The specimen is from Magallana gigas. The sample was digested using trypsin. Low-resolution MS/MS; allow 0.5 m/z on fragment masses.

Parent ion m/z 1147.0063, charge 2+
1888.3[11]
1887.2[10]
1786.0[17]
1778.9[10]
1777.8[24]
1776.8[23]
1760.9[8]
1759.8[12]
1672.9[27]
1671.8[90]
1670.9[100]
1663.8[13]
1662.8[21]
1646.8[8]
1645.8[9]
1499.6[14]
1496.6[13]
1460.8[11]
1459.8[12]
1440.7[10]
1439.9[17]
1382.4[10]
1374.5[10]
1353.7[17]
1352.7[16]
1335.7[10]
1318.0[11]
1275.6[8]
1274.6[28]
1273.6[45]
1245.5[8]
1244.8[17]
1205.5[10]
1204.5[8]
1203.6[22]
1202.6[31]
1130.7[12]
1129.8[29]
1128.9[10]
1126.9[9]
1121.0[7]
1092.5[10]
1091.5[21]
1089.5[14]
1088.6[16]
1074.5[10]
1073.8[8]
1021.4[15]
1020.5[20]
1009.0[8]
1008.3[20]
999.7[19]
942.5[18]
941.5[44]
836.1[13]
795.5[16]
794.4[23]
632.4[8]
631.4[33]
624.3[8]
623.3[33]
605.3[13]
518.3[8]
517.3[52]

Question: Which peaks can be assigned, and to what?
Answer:
y5: 517.3
y5 iso1: 518.3
b5-H2O: 605.3
b5: 623.3
b5 iso1: 624.3
y6: 631.4
y6 iso1: 632.4
y7: 794.4
y14++: 836.1
y8: 941.5
y8 iso1: 942.5
y17++: 1008.3
b8: 1020.5
b8 iso1: 1021.4
y18++: 1073.8
b9-NH3: 1074.5
y9: 1088.6
y9 iso1: 1089.5
b9: 1091.5
b9 iso1: 1092.5
y10: 1202.6
y10 iso1: 1203.6
b10: 1205.5
y11: 1273.6
y11 iso1: 1274.6
b11-NH3: 1335.7
b11: 1352.7
b11 iso1: 1353.7
y12: 1459.8
y12 iso1: 1460.8
b12: 1499.6
b13-NH3: 1645.8
b13-NH3 iso1: 1646.8
b13: 1662.8
b13 iso1: 1663.8
y14: 1670.9
y14 iso1: 1671.8
b14-NH3: 1759.8
b14-NH3 iso1: 1760.9
b14: 1776.8
b14 iso1: 1777.8
y15: 1786.0

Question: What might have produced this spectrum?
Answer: {"FMQTDPNWANFFYNPDTGK": 0.99}

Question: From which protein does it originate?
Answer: Chaperone activity of bc1 complex-like, mitochondrial (CGI_10013295, K1Q3G8), residues 801 to 819; it is shared, with other genes numbering 3.

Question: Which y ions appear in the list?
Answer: y5, y6, y7, y8, y9, y10, y11, y12, y14, y15, y17 and y18.

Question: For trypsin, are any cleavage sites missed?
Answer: Missed cleavages: none.

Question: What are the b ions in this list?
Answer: b5, b8, b9, b10, b11, b12, b13 and b14.